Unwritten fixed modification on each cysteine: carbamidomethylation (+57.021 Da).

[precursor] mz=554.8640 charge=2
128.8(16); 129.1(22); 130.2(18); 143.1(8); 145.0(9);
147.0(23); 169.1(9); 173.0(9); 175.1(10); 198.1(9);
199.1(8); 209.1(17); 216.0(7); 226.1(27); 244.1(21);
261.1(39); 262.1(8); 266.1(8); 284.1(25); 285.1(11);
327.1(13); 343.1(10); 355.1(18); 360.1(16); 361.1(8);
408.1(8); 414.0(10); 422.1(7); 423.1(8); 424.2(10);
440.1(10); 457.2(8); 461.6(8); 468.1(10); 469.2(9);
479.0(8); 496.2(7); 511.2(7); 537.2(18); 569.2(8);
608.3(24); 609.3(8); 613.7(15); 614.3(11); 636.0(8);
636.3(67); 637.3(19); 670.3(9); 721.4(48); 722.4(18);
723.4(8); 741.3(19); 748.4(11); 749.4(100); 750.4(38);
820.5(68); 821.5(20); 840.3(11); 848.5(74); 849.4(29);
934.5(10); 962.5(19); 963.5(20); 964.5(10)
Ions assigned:
y1 +K 147.0
y2 +N 261.1
y3 +V 360.1
b3 +GLR 327.1
b4 +P 424.2
b5 +I 537.2
b6 +V 636.3
b7 +I 749.4
b8 +V 848.5
b9 +N 962.5
y1-H2O 129.1
y2-NH3 244.1
a2 143.1
a6 608.3
a7 721.4
a8 820.5
y3-NH3 or y6^2 343.1
b6 isotope 637.3
b7 isotope 750.4
b8 isotope 849.4
First choice: GLRPIVIVNK
ID confidence: almost certain
Explained intensity: 57%
From protein: Large ribosomal subunit assembly factor BipA (bipA, Q10WE5)
Location: 120-129
Protein's organism: Trichodesmium erythraeum
Neutral mass: 1107.713 Da

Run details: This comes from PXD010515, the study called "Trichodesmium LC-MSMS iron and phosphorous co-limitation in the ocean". This one is from Trichodesmium erythraeum IMS101. Sample conditions: strain: IMS101. Proteins were digested with trypsin. What were the spectra measured on? Orbitrap Fusion. Expect fragment mass errors of up to 0.5 m/z.